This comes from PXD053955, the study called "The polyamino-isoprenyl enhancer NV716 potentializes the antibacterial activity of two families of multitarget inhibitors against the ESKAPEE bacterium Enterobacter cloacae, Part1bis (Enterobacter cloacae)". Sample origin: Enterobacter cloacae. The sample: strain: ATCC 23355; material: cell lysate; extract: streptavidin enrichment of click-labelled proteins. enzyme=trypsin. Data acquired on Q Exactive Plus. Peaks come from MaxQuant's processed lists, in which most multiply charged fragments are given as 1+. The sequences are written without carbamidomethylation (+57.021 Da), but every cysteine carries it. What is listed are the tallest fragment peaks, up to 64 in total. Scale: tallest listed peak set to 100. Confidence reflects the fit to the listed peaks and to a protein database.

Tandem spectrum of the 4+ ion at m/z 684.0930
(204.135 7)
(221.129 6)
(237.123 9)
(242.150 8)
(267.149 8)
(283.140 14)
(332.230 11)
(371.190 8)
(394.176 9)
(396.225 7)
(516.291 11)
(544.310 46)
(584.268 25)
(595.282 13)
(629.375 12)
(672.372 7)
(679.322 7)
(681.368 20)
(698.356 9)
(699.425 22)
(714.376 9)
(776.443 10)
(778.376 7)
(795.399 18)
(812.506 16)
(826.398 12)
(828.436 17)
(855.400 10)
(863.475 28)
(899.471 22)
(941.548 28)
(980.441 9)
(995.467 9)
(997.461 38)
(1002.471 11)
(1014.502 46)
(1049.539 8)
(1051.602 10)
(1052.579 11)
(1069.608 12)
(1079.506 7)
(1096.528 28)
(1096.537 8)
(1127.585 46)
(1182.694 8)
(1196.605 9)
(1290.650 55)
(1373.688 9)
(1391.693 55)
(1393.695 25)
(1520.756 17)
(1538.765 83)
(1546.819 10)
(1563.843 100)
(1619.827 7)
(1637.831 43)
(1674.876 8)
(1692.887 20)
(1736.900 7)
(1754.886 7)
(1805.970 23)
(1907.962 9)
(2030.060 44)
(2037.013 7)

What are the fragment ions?
204.135,y2
332.230,y3
544.310,y5
681.368,y6
828.436,y7
899.471,y8
1014.502,y9
1127.585,y10
1290.650,y11
1391.693,y12
1538.765,y13
1637.831,y14
1736.900,y15
1907.962,y17
2037.013,y18
584.268,b6
826.398,b8
997.461,b10
1096.528,b11
1373.688,y12-H2O
1520.756,y13-H2O
1619.827,y14-H2O
980.441,b10-NH3
1079.506,b11-NH3
242.150,QI internal
283.140,PGQ internal
371.190,QIE internal
396.225,PGQI internal

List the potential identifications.
1) VSDPGQIEGNVVFTYLDAFHPDKGK - 0.99

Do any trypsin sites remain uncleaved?
Yes, 1: after K23.

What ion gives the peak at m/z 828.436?
m/z 828.436 is assigned as y7, that is, the last 7 residues (FHPDKGK), charge 1+.

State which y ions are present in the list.
y2, y3, y5, y6, y7, y8, y9, y10, y11, y12, y13, y14, y15, y17 and y18.

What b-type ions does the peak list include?
b6, b8, b10 and b11.